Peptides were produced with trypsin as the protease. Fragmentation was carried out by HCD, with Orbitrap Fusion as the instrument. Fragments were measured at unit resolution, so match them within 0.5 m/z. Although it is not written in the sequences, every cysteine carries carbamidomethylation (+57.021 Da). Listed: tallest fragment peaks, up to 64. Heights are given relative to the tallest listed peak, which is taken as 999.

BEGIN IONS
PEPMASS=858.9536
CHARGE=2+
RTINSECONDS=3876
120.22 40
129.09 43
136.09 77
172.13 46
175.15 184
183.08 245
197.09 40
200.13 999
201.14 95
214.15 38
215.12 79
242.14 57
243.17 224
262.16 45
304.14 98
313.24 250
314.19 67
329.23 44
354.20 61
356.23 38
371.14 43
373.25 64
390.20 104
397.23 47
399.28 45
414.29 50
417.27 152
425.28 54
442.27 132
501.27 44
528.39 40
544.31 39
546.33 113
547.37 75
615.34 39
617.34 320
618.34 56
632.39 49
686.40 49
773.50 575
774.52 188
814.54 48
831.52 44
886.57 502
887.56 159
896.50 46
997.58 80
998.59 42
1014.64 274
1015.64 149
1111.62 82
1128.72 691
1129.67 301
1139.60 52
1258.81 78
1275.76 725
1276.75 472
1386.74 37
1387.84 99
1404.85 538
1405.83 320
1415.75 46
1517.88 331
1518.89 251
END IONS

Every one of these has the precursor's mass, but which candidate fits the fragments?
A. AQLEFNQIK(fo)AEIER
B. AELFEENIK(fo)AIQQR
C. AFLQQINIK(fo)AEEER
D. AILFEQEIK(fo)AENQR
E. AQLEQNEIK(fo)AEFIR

A

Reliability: fairly confident, 90%
Ions assigned: 175.15: y1 +R, 304.14: y2 +E, 417.27: y3 +I, 546.33: y4 +E, 617.34: y5 +A, 773.50: y6 +K(fo), 886.57: y7 +I, 1014.64: y8 +Q, 1128.72: y9 +N, 1275.76: y10 +F, 1404.85: y11 +E, 1517.88: y12 +L, 200.13: b2 +AQ, 313.24: b3 +L, 442.27: b4 +E, 831.52: b7 +FNQ, 399.28: y3-H2O, 528.39: y4-H2O, 997.58: y8-NH3, 1111.62: y9-NH3, 1258.81: y10-NH3, 1386.74: y11-H2O, 183.08: b2-NH3, 425.28: b4-NH3, 686.40: b6-NH3, 172.13: a2, 414.29: a4, 120.22: immonium F, 618.34: y5 M+1, 774.52: y6 M+1, 887.56: y7 M+1, 998.59: y8-NH3 M+1, 1015.64: y8 M+1, 1129.67: y9 M+1, 1276.75: y10 M+1, 1405.83: y11 M+1, 1518.89: y12 M+1